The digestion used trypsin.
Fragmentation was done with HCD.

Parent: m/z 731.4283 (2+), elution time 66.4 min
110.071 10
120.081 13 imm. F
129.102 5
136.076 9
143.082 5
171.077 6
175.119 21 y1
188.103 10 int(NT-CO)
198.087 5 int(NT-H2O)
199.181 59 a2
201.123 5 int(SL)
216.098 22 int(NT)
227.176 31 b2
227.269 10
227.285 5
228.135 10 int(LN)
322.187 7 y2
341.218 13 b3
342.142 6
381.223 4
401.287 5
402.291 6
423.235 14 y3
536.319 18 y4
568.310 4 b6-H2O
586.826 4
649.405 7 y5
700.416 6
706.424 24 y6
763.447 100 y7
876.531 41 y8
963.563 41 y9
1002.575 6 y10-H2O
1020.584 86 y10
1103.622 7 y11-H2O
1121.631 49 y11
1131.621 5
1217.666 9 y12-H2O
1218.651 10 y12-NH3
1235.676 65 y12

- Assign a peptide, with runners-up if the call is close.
  LLNTGSLGGILTFR
Match confidence: near certain, 99%

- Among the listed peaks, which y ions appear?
  y1, y2, y3, y4, y5, y6, y7, y8, y9, y10, y11 and y12.

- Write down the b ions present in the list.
  b2 and b3.